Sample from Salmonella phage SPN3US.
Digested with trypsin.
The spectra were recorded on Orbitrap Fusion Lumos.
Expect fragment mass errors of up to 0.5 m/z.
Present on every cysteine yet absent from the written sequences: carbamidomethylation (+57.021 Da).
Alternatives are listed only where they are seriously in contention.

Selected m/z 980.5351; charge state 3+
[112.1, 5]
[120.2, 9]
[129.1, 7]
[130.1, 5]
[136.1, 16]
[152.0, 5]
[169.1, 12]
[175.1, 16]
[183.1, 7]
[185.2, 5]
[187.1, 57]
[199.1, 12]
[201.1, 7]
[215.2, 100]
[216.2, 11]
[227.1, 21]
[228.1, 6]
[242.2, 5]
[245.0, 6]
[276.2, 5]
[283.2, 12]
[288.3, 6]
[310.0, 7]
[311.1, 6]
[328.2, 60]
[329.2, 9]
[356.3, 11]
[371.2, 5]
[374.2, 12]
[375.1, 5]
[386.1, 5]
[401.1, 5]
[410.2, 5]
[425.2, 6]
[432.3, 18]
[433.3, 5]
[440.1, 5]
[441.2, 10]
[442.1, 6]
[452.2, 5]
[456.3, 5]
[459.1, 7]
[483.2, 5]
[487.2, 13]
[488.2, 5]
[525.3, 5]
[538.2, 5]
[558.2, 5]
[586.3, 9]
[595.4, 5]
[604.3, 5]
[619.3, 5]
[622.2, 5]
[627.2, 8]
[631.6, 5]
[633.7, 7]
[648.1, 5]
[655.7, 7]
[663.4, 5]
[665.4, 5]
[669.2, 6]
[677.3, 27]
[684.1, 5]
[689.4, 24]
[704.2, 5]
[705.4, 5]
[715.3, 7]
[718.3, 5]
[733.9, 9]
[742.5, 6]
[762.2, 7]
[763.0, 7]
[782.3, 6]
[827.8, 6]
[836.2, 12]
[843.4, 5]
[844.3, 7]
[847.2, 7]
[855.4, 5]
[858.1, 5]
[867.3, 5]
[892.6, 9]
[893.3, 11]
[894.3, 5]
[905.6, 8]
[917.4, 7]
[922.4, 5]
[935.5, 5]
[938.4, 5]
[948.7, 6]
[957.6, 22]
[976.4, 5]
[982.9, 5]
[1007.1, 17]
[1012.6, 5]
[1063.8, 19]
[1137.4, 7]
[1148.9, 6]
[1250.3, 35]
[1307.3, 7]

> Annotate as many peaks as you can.
y1 +R = 175.1 | y3 +TR = 432.3 | y6 +AAD = 689.4 | y8 +ID = 917.4 | y12^2+ = 677.3 | y13^2+ +I = 733.9 | y15^2+ +FG = 836.2 | y16^2+ +N = 893.3 | y17^2+ +E = 957.6 | y18^2+ +V = 1007.1 | y19^2+ +L = 1063.8 | y22^2+ +PEF = 1250.3 | b2 +TL = 215.2 | b3 +I = 328.2 | b4 +L = 441.2 | a2 = 187.1 | imm. F = 120.2 | y3 iso1 = 433.3

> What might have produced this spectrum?
1. TLILPEFLVENFGIPPELIDAADTRR	0.99